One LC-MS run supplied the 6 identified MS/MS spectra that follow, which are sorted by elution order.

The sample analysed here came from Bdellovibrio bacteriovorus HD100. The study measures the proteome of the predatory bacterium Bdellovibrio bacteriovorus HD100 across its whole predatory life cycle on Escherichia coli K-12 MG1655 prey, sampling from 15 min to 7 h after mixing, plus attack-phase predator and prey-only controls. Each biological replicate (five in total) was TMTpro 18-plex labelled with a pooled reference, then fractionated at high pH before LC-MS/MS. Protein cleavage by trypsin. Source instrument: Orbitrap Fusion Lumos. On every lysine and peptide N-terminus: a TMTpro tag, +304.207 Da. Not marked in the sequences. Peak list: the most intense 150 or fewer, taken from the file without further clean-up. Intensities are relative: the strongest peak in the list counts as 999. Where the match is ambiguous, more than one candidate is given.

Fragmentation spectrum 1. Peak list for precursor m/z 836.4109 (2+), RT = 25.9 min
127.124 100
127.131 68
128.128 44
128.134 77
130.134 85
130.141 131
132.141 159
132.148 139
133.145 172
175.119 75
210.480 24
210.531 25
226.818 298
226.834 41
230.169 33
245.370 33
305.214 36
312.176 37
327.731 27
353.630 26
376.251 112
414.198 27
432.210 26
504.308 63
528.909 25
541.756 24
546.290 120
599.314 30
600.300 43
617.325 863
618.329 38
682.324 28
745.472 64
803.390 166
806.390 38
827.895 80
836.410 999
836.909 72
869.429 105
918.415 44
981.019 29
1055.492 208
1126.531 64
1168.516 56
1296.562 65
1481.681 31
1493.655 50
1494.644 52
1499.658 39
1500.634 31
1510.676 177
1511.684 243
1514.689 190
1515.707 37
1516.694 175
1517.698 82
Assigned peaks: 175.119 is y1, 312.176 is y2, 546.290 is y4, 617.325 is y5, 803.390 is y7, 918.415 is y8, 1168.516 is y10, 1296.562 is y11, 376.251 is b1, 504.308 is b2, 869.429 is b5, 1055.492 is b7, 1126.531 is b8, 432.210 is y3-NH3, 600.300 is y5-NH3, 827.895 is p-NH3++, 836.410 is p++, 305.214 is whole tag, 127.124 is tag reporter, 127.131 is tag reporter, 128.128 is tag reporter, 128.134 is tag reporter, 130.134 is tag reporter, 130.141 is tag reporter, 132.141 is tag reporter, 132.148 is tag reporter, 133.145 is tag reporter, 618.329 is y5 isotope, 836.909 is p++ isotope
Potential peptides:
1) AQSYDADAPHHR, secure
Chemical formula: C65[13C]7H107N21[15N]2O23; Organism: Bdellovibrio bacteriovorus; Residues whose order the peaks leave open: S3-Y4, A6-D7, P9-H10

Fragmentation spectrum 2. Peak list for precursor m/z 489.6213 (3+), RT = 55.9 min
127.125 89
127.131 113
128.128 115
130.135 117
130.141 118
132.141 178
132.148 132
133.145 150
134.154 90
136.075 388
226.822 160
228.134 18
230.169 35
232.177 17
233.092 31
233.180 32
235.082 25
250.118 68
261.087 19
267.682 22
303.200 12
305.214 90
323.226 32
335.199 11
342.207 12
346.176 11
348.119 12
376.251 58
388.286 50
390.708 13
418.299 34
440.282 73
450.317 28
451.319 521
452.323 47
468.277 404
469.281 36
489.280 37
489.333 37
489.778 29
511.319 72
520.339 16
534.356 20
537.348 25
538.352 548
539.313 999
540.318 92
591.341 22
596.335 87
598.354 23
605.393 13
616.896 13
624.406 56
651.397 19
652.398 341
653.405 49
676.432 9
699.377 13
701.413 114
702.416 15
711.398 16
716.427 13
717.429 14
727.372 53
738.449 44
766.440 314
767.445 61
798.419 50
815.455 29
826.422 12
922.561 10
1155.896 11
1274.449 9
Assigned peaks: 451.319 is y1, 538.352 is y2, 701.413 is y3, 815.455 is y4, 468.277 is b1, 539.313 is b2, 652.398 is b3, 766.440 is b4, 520.339 is y2-H2O, 342.207 is y3-H2O++, 440.282 is a1, 511.319 is a2, 624.406 is a3, 738.449 is a4, 228.134 is int. IN, 136.075 is Imm-Y, 305.214 is whole tag, 127.125 is tag reporter, 127.131 is tag reporter, 128.128 is tag reporter, 130.135 is tag reporter, 130.141 is tag reporter, 132.141 is tag reporter, 132.148 is tag reporter, 133.145 is tag reporter, 134.154 is tag reporter, 452.323 is y1 isotope, 469.281 is b1 isotope, 540.318 is b2 isotope, 653.405 is b3 isotope, 702.416 is y3 isotope, 767.445 is b4 isotope
Potential peptides:
1) YAINYSK, secure
Chemical formula: C56[13C]14H109N11[15N]4O18; Organism: Bdellovibrio bacteriovorus; Residues whose order the peaks leave open: none

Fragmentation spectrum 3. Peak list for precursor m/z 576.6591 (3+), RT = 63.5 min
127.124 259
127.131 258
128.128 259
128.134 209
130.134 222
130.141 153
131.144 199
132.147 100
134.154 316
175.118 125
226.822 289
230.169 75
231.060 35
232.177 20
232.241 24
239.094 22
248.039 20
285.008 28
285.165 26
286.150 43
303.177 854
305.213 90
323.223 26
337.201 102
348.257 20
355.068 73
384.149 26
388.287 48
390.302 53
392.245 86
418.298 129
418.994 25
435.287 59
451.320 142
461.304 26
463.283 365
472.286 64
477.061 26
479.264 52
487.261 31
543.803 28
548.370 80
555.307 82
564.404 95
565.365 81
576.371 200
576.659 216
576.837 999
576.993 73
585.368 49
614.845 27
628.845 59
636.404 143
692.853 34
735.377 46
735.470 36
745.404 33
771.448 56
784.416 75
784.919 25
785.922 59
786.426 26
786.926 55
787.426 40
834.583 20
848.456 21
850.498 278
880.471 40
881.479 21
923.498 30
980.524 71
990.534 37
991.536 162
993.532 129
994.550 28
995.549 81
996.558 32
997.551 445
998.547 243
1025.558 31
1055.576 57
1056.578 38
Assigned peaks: 175.118 is y1, 472.286 is y4, 585.368 is y5, 771.448 is y6, 1055.576 is y8, 337.201 is b3++, 479.264 is b5++, 628.845 is b7++, 576.659 is p+++, 305.213 is whole tag, 127.124 is tag reporter, 127.131 is tag reporter, 128.128 is tag reporter, 128.134 is tag reporter, 130.134 is tag reporter, 130.141 is tag reporter, 131.144 is tag reporter, 132.147 is tag reporter, 134.154 is tag reporter, 576.993 is p+++ isotope, 1056.578 is y8 isotope
Potential peptides:
1) RPDFHWIPVTR, probable
Chemical formula: C75[13C]7H123N21[15N]2O18; Organism: Bdellovibrio bacteriovorus; Residues whose order the peaks leave open: R1-D3, F4-H5, P8-T10
Looks chimeric with: LFAVDQR (2+, m/z 576.84): 303.177 is y2, 565.365 is b2, 636.404 is b3, 735.377 is y6, 735.470 is b4, 850.498 is b5

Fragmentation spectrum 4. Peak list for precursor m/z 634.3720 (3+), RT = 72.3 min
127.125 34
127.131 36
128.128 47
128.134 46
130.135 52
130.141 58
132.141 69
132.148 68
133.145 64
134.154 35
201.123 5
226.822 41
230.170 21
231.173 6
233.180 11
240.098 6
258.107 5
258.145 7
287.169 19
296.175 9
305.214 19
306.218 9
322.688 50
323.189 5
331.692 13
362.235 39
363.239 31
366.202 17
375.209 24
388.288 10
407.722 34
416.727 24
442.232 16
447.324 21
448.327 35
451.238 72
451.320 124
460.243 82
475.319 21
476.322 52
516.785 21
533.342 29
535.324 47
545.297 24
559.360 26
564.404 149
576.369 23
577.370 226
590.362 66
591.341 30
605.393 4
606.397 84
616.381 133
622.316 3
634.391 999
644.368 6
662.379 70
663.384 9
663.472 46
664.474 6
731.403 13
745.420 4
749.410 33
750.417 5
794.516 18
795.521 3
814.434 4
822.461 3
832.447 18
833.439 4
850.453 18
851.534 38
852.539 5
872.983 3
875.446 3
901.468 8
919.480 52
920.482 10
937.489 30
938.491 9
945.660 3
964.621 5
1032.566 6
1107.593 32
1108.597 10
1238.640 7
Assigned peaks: 451.320 is y1, 564.404 is y2, 663.472 is y3, 794.516 is y4, 851.534 is y5, 964.621 is y6, 591.341 is b3, 662.379 is b4, 749.410 is b5, 850.453 is b6, 937.489 is b7, 1107.593 is b9, 1238.640 is b10, 644.368 is b4-H2O, 731.403 is b5-H2O, 832.447 is b6-H2O, 833.439 is b6-NH3, 919.480 is b7-H2O, 1032.566 is b8-H2O, 822.461 is a6, 258.145 is int. SLG, 305.214 is whole tag, 127.125 is tag reporter, 127.131 is tag reporter, 128.128 is tag reporter, 128.134 is tag reporter, 130.135 is tag reporter, 130.141 is tag reporter, 132.141 is tag reporter, 132.148 is tag reporter, 133.145 is tag reporter, 134.154 is tag reporter, 306.218 is whole tag isotope, 663.384 is b4 isotope, 664.474 is y3 isotope, 750.417 is b5 isotope, 795.521 is y4 isotope, 852.539 is y5 isotope, 920.482 is b7-H2O isotope, 938.491 is b7 isotope, 1108.597 is b9 isotope
Potential peptides:
1) NATASTSLGMVLK, secure
Chemical formula: C70[13C]14H147N17[15N]4O25S; Organism: Bdellovibrio bacteriovorus; Residues whose order the peaks leave open: N1-T3

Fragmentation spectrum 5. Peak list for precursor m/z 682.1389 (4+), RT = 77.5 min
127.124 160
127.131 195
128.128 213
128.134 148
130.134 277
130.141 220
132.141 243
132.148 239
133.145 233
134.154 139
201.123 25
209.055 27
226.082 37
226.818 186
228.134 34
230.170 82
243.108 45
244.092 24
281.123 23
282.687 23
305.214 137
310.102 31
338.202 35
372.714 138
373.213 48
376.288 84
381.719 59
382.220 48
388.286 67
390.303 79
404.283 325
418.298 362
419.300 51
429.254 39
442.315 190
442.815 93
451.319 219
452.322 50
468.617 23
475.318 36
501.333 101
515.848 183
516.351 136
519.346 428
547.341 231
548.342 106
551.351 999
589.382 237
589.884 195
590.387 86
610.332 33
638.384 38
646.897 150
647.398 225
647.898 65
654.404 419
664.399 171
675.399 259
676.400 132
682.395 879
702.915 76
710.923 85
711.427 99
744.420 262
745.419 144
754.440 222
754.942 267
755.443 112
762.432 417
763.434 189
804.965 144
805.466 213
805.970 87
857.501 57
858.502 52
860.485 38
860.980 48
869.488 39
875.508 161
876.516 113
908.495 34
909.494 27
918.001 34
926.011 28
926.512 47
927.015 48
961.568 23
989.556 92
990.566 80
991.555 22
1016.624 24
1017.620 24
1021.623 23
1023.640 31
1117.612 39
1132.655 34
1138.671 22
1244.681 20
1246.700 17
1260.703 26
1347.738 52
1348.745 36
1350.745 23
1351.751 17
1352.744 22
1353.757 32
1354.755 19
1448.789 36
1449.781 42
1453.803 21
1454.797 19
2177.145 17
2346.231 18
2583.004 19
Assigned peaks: 451.319 is y1, 442.315 is y2++, 515.848 is y3++, 589.382 is y4++, 646.897 is y5++, 710.923 is y6++, 754.440 is y7++, 804.965 is y8++, 926.011 is y10++, 418.298 is b1, 547.341 is b2, 675.399 is b3, 762.432 is b4, 875.508 is b5, 989.556 is b6, 1117.612 is b7, 638.384 is y5-NH3++, 860.485 is y9-NH3++, 744.420 is b4-H2O, 857.501 is b5-H2O, 390.303 is a1, 519.346 is a2, 647.398 is a3, 961.568 is a6, 201.123 is int. SL, 228.134 is int. LN, 243.108 is int. NQ, 244.092 is int. QD, 305.214 is whole tag, 127.124 is tag reporter, 127.131 is tag reporter, 128.128 is tag reporter, 128.134 is tag reporter, 130.134 is tag reporter, 130.141 is tag reporter, 132.141 is tag reporter, 132.148 is tag reporter, 133.145 is tag reporter, 134.154 is tag reporter, 419.300 is b1 isotope, 442.815 is y2++ isotope, 452.322 is y1 isotope, 516.351 is y3++ isotope, 548.342 is b2 isotope, 589.884 is y4++ isotope, 590.387 is y4++ 2nd isotope, 676.400 is b3 isotope, 711.427 is y6++ isotope, 745.419 is b4-H2O isotope, 754.942 is y7++ isotope, 755.443 is y7++ 2nd isotope, 763.434 is b4 isotope, 805.466 is y8++ isotope, 805.970 is y8++ 2nd isotope, 858.502 is b5-H2O isotope, 860.980 is y9-NH3++ isotope, 876.516 is b5 isotope, 926.512 is y10++ isotope, 927.015 is y10++ 2nd isotope, 990.566 is b6 isotope
Potential peptides:
1) LEQSLNQTSQDFFKK, secure
Chemical formula: C104[13C]21H200N24[15N]6O36; Organism: Bdellovibrio bacteriovorus; Residues whose order the peaks leave open: none

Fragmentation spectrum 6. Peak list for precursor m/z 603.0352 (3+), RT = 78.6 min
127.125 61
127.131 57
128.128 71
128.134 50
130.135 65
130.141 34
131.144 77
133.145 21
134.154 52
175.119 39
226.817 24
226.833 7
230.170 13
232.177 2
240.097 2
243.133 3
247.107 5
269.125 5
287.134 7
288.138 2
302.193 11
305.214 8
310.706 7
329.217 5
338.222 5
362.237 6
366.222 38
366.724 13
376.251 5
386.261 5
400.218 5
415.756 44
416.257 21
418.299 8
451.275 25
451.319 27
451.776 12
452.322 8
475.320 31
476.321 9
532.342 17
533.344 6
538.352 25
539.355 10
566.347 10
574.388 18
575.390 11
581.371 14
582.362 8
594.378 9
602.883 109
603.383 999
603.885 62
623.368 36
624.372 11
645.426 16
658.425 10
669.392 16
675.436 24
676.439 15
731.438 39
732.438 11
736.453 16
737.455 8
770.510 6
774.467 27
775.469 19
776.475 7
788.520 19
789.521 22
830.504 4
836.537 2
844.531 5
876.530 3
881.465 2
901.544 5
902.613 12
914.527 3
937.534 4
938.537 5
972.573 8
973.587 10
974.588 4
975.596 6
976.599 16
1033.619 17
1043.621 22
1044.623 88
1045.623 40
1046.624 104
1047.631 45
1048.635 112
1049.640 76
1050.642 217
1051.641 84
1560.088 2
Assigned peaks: 451.319 is y1, 566.347 is y2, 623.368 is y3, 736.453 is y4, 376.251 is b1, 475.320 is b2, 731.438 is b4, 830.504 is b5, 901.544 is b6, 972.573 is b7, 305.214 is whole tag, 127.125 is tag reporter, 127.131 is tag reporter, 128.128 is tag reporter, 128.134 is tag reporter, 130.135 is tag reporter, 130.141 is tag reporter, 131.144 is tag reporter, 133.145 is tag reporter, 134.154 is tag reporter, 452.322 is y1 isotope, 476.321 is b2 isotope, 624.372 is y3 isotope, 732.438 is b4 isotope, 737.455 is y4 isotope
Potential peptides:
1) AVQQVAAVLGDK, probable
Chemical formula: C68[13C]14H141N17[15N]4O23; Organism: Bdellovibrio bacteriovorus; Residues whose order the peaks leave open: none